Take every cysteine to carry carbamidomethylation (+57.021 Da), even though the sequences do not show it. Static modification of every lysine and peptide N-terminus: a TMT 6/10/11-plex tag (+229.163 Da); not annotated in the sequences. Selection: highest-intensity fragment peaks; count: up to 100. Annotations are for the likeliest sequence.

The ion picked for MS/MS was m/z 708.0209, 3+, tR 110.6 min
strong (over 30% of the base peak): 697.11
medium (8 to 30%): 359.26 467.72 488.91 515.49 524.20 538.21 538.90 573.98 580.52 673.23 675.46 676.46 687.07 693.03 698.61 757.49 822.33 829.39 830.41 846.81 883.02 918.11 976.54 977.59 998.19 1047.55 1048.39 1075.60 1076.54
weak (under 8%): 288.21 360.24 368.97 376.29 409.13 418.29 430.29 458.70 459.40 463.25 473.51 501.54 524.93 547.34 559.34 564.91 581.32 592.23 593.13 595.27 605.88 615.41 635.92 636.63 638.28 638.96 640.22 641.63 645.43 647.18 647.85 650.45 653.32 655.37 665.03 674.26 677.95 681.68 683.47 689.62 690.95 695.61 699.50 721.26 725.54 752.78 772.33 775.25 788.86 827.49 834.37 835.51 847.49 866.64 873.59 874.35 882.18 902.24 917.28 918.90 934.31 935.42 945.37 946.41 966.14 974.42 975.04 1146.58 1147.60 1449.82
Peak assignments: 288.21 y2, 359.26 y3, 430.29 y4, 559.34 y5, 829.39 y8, 976.54 y9, 488.91 y9^2+, 1075.60 y10, 538.21 y10^2+, 645.43 y12^2+, 467.72 b6^2+, 1047.55 b7, 1146.58 b8, 573.98 b8^2+, 1449.82 b11, 846.81 b13^2+, 918.11 b15^2+, 655.37 y6-H2O, 360.24 y3 isotope, 830.41 y8 isotope, 977.59 y9 isotope, 1048.39 b7 isotope, 1147.60 b8 isotope
Hits:
1. DVCDNTIVM(+15.99)GVNEAALR (prob. 99%)
Mods: oxidation on M9 | Molecular formula: C84[13C]4H149N24[15N]O31S2 | Explained intensity: 27% | Bonds covered: 10 of 16 | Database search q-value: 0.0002 | Protein match: Glyceraldehyde-3-phosphate dehydrogenase (GAPDH3, A0SNX1) | Position in protein: 140-156 | Species: Paratrimastix pyriformis | Measured neutral mass: 2121.041 Da | Order taken from the database: D1-N5, G10-V11, L16-R17

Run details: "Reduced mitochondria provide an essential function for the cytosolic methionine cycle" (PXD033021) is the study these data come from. Taxon: Paratrimastix pyriformis. Sample details: material: cells; tmt channels: differential centrifugation subcellular fractions (LOPIT). Cleaved with trypsin. Instrument: Orbitrap Fusion, CID. MS2 resolution: low (0.5 m/z tolerance).